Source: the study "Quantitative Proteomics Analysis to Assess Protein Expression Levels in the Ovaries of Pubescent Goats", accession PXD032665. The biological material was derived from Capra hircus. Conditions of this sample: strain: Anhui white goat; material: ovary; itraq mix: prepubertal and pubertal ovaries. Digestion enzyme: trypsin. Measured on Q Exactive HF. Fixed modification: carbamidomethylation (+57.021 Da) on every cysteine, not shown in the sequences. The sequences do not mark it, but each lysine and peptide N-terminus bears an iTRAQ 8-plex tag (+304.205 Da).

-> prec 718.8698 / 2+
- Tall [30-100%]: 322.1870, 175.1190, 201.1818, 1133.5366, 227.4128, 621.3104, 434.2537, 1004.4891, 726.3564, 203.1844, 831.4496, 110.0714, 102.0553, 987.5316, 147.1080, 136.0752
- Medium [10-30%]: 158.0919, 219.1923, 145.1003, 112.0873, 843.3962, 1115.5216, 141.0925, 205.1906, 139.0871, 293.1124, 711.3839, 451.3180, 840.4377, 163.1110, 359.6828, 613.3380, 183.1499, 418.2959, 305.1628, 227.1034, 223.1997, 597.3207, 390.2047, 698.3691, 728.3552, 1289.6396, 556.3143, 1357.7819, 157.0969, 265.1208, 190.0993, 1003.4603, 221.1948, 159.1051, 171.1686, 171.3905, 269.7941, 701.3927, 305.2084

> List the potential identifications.
#1 EYELFEFR (confidence 95%)

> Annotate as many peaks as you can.
y1 175.1190, y2 322.1870, y5 711.3839, y6 840.4377, b1 434.2537, b2 597.3207, b3 726.3564, y1-NH3 158.0919, y2-NH3 305.1628, a3 698.3691, ELF internal 390.2047, immonium E 102.0553, immonium R-NH3 112.0873, immonium Y 136.0752